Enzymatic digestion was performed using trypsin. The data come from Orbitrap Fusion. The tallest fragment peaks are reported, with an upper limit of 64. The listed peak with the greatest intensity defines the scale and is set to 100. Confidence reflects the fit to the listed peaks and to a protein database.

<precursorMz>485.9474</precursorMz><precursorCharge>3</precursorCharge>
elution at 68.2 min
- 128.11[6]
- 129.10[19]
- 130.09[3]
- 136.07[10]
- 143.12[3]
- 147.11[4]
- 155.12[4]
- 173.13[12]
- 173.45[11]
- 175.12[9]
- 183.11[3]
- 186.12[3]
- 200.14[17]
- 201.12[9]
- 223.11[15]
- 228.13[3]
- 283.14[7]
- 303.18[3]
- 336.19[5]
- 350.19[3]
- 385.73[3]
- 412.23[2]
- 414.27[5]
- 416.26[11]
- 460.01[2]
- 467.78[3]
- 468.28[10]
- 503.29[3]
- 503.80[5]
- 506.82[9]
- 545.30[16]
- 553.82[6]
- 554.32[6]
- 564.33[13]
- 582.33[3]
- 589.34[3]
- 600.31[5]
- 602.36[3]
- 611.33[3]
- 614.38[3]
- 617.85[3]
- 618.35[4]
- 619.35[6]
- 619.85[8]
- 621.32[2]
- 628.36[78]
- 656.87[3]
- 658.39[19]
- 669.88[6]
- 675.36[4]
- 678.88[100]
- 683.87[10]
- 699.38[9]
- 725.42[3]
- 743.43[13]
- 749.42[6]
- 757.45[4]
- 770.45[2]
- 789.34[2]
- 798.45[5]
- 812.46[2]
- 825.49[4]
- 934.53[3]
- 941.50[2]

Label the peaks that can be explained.
y1 +R: 175.12
y2 +Q: 303.18
y3 +I: 416.26
y4 +E: 545.30
y5 +L: 658.39
y6 +V: 757.45
y8(2+) +RV: 506.82
y9(2+) +D: 564.33
y10(2+) +Q: 628.36
y11(2+) +T: 678.88
b2 +VT: 201.12
b5 +QDR: 600.31
b6 +V: 699.38
b6(2+): 350.19
b7 +V: 798.45
y10-18(2+): 619.35
y10-17(2+): 619.85
y11-18(2+): 669.88
b2-18: 183.11
a2: 173.13
a7: 770.45

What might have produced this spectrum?
VTQDRVVLEIQR
Est. probability: 99%
Alternative assignments: none

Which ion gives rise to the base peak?
m/z 678.88 represents y11(2+), namely the last 11 residues (TQDRVVLEIQR), charge 2+.

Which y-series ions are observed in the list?
y1, y2, y3, y4, y5, y6, y8, y9, y10 and y11.